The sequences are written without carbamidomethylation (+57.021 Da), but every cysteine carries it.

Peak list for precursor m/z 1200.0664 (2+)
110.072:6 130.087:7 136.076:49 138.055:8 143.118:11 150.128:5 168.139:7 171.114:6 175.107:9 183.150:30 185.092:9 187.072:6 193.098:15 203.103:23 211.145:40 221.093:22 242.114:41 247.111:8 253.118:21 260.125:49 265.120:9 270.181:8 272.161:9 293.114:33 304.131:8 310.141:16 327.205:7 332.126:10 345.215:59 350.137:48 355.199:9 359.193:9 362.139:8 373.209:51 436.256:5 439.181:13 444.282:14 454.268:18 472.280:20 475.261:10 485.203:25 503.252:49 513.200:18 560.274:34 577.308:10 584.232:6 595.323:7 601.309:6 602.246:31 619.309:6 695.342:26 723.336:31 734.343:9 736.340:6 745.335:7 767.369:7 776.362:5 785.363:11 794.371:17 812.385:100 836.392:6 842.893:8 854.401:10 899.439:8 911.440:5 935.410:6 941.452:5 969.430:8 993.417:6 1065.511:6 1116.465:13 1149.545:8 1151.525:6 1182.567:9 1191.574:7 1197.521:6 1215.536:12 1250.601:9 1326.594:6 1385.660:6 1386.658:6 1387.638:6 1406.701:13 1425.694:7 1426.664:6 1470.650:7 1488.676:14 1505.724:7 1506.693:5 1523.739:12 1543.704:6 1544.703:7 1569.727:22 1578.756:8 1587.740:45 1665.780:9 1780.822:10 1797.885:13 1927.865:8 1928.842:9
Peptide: TTGIVM(+15.99)DSGDGVTHTVPIYEGYA
Confidence: almost certain, 99%
Cleavages seen: 18 of 22
Specificity: one end was not made by the enzyme
Order not fixed by the main ion series: G9-D10, G11-V12, Y22-A23
What each peak is: imm. H at 110.072, imm. Y at 136.076, internal GI-CO at 143.118, internal GI at 171.114, a(2) at 175.107, internal PI-CO at 183.150, b(2)-H2O at 185.092, internal EG at 187.072, internal GY-CO at 193.098, b(2) at 203.103, internal PI at 211.145, internal GY at 221.093, b(3)-H2O at 242.114, internal VM(+15.99) at 247.111, y(2) at 253.118, b(3) at 260.125, internal YE-CO at 265.120, internal GIV at 270.181, internal TGI at 272.161, internal YE at 293.114, y(3) at 310.141, internal YEG-H2O at 332.126, a(4) at 345.215, internal YEG at 350.137, b(4)-H2O at 355.199, internal VM(+15.99)D at 362.139, b(4) at 373.209, y(4) at 439.181, a(5) at 444.282, b(5)-H2O at 454.268, b(5) at 472.280, internal PIYE at 503.252, internal YEGY at 513.200, internal PIYEG at 560.274, y(5)-H2O at 584.232, b(6)-H2O at 601.309, y(5) at 602.246, b(6) at 619.309, internal PIYEGY at 723.336, b(7) at 734.343, b(16)-H2O++ at 785.363, b(16)++ at 794.371, y(7) at 812.385, b(17)++ at 842.893, b(18)++ at 899.439, y(8) at 911.440, b(10) at 993.417, y(10) at 1149.545, y(11) at 1250.601, b(14) at 1387.638, y(13) at 1406.701, b(15)-H2O at 1470.650, b(15) at 1488.676, b(16)-CH4SO at 1523.739, b(16)-H2O at 1569.727, y(15) at 1578.756, b(16) at 1587.740, y(16) at 1665.780, y(17) at 1780.822, b(18) at 1797.885, y(18) at 1927.865

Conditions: The sample derives from Homo sapiens. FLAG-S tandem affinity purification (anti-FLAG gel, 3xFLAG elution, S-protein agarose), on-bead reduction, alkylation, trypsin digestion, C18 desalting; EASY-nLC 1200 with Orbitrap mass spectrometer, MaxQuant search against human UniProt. Enzyme: trypsin. Acquired on Q Exactive with HCD.